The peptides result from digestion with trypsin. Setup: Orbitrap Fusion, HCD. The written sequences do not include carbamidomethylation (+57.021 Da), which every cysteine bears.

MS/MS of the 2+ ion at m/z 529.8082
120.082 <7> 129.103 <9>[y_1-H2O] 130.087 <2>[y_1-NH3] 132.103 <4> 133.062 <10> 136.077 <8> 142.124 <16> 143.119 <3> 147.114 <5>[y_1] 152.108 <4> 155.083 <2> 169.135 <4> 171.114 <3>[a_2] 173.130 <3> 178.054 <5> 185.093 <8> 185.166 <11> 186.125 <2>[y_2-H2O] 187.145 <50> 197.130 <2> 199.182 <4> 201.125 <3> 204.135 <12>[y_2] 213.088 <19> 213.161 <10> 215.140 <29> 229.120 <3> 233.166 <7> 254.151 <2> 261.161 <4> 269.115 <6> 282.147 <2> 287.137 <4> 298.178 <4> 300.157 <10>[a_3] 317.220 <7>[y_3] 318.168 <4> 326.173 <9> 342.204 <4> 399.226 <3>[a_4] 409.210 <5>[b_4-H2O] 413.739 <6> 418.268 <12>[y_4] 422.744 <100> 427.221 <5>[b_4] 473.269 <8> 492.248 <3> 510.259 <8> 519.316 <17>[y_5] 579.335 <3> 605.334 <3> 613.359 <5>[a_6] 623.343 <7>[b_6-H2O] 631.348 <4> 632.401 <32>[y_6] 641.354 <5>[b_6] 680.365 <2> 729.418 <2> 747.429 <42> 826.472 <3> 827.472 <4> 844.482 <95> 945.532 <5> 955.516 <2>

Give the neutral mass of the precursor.
The neutral mass is 1057.602 Da, from (m/z − 1.00728) × 2.

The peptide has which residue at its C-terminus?
Lysine, written K.

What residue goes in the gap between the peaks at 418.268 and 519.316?
That is a gap of 101.048, so it matches threonine (T) (residue mass 101.048).

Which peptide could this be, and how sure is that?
{"TPEVITTIGK": "98%"}

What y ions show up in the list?
y1, y2, y3, y4, y5 and y6.

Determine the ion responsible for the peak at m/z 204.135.
The annotation at m/z 204.135 is y_2, which stands for the last 2 residues (GK), charge 1+.

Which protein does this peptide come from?
Flagellar biosynthetic protein FliQ (fliQ, Q1Q6S7, Kuenenia stuttgartiensis), residues 2 to 11.

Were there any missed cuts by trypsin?
None were missed.